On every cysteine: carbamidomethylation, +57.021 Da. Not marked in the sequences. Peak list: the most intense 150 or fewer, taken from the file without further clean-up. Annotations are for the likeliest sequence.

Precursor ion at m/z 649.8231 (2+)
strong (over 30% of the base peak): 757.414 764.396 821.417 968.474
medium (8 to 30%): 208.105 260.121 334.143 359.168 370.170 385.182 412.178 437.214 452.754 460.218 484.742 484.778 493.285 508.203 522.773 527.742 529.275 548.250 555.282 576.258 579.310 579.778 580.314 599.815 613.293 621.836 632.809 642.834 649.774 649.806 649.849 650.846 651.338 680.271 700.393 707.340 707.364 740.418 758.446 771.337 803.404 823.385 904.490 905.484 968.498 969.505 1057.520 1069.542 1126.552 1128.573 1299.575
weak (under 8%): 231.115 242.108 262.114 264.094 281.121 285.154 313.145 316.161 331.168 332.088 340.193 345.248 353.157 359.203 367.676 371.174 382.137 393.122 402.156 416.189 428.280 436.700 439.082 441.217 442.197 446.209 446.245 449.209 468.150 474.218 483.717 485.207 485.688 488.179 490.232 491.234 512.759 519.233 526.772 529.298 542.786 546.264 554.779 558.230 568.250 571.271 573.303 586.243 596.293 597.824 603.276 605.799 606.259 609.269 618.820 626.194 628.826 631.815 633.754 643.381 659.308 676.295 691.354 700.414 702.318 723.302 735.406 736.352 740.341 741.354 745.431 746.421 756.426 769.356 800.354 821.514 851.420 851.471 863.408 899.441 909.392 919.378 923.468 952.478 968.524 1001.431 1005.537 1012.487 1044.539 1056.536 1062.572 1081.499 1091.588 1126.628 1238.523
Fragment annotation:
345.248  y_3 +VVK
579.310  y_5 +SM[+15.9949]
707.364  y_6 +Q
764.396  y_7 +G
821.417  y_8 +G
968.498  y_9 +F
484.742  y_9++
1069.542  y_10 +T
1126.552  y_11 +G
700.393  y_7-CH4SO
757.414  y_8-CH4SO
803.404  y_8-H2O
904.490  y_9-CH4SO
1005.537  y_10-CH4SO
554.779  y_11-H2O++
605.799  y_12-NH3++
313.145  b_4-H2O
460.218  b_5-H2O
702.318  b_8-H2O
260.121  int TGT
334.143  int SM[+15.9949]V
969.505  y_9 M+1
Top candidate: ATGTFGGQSM[+15.9949]VVK
ID confidence: 99%
Modifications: oxidation on M10
Elemental formula: C55H91N15O19S
Monoisotopic mass: 1297.6336 Da
Precursor mass error: -1.5 ppm
Neutral mass: 1297.632 Da

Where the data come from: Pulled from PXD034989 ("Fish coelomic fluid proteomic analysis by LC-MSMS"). The proteins had been digested by trypsin. Spectra from timsTOF Pro.